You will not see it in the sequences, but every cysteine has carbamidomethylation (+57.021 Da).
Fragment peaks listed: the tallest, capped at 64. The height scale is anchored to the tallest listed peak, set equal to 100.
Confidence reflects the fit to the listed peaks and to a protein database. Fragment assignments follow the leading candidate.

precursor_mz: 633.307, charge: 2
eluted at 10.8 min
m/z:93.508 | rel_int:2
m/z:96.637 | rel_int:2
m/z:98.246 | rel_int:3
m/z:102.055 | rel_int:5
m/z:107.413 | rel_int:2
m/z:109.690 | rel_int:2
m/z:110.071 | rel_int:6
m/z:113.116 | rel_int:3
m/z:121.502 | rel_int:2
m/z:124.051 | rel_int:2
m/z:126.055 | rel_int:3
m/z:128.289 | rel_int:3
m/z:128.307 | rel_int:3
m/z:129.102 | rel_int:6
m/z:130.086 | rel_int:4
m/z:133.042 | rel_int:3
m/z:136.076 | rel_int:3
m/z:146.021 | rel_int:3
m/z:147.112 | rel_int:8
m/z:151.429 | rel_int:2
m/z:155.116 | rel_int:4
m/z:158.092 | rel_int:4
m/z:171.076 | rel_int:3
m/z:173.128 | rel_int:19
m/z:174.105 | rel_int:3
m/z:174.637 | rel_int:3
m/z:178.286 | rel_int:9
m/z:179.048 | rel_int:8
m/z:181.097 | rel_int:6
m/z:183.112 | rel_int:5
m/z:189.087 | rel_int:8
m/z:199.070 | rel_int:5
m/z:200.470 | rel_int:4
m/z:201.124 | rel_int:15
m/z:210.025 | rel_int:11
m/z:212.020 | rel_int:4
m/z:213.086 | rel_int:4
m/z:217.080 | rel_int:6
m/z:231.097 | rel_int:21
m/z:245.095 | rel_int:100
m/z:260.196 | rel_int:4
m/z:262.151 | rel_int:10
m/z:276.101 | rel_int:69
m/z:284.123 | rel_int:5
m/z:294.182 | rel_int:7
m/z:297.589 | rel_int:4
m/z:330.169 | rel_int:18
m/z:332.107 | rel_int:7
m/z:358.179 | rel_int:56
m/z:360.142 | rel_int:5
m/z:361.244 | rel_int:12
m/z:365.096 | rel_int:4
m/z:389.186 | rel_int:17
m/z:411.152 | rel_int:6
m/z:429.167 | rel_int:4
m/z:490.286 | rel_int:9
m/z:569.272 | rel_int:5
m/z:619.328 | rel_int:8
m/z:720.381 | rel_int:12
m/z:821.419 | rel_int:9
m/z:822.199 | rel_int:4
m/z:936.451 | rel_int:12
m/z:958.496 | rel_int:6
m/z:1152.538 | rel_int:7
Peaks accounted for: 147.11 [y1+ +K], 260.20 [y2+ +L], 361.24 [y3+ +T], 490.29 [y4+ +E], 619.33 [y5+ +E], 720.38 [y6+ +T], 821.42 [y7+ +T], 936.45 [y8+ +D], 201.12 [b2+ +LS], 330.17 [b3+ +E], 129.10 [y1-H2O+], 130.09 [y1-NH3+], 183.11 [b2-H2O+], 173.13 [a2+], 332.11 [SED internal], 360.14 [TEE internal], 102.06 [E immonium]
Suggested sequence: LSEDTTEETLK 99%
Mods: none
Chemical formula: C52H88N12O24
Theoretical neutral mass: 1264.6034 Da
Explained intensity: 26%
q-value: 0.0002
From protein: Nucleolin (NCL, P19338)
Residues: 579-589
Taxon: Homo sapiens
Specificity: one end was not made by the enzyme
Order not shown by the fragments: L1-S2

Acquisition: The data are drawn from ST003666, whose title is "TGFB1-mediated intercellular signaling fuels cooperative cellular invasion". Biological source: Homo sapiens. Conditioned media from leader and follower cultures; label-free LC-MS/MS proteomics on Orbitrap Fusion Lumos, searched against human UniProtKB/Swiss-Prot. Conditions of this sample: material: conditioned medium; strain: follower subpopulation. Enzymatic digestion was performed using trypsin. Setup: Thermo Orbitrap Fusion Lumos Tribrid, HCD.